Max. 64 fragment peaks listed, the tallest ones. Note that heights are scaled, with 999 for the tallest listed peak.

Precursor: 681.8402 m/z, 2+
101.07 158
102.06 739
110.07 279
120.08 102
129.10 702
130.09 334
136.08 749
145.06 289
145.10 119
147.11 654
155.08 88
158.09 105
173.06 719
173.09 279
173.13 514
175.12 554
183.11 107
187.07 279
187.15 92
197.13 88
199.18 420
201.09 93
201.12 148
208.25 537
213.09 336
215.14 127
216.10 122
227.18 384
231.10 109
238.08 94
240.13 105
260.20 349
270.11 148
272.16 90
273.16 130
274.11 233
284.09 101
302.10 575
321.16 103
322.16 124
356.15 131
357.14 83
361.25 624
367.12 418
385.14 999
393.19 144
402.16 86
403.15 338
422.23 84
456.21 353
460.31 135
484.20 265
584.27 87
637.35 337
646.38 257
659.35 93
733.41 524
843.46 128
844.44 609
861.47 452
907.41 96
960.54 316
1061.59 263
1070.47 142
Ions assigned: 147.11: y1 +K, 260.20: y2 +I, 361.25: y3 +T, 460.31: y4 +V, 646.38: y6 +GE, 733.41: y7 +S, 861.47: y8 +Q, 960.54: y9 +V, 1061.59: y10 +T, 173.06: b2 +DG, 302.10: b3 +E, 403.15: b4 +T, 129.10: y1-H2O, 130.09: y1-NH3, 843.46: y8-H2O, 844.44: y8-NH3, 422.23: y8-H2O 2+, 284.09: b3-H2O, 385.14: b4-H2O, 484.20: b5-H2O, 145.06: a2, 274.11: a3, 173.13: internal TV-CO, 183.11: internal TV-H2O, 187.07: internal GE, 187.15: internal TI-CO, 197.13: internal TI-H2O, 201.12: internal TV, 213.09: internal ET-H2O, 215.14: internal TI, 216.10: internal QS, 231.10: internal ET, 402.16: internal QSGE, 101.07: immonium Q, 102.06: immonium E
Candidate: DGETVQSGEVTIK
Confidence: 0.99
Modifications: none | Formula: C56H95N15O24 | Theoretical neutral mass: 1361.6674 Da | Bonds covered: 10 of 12 | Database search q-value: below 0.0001 | Source protein: sulfite oxidase (SUOX, A0ABI7ZJ66) | Observed mass: 1361.666 Da

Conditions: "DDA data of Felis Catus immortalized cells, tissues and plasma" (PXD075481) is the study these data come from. The sample analysed here came from Felis catus. Conditions of this sample: material: brain tissue; health: healthy. The protease here was trypsin. Precursors were fragmented using HCD; instrument: Q Exactive HF.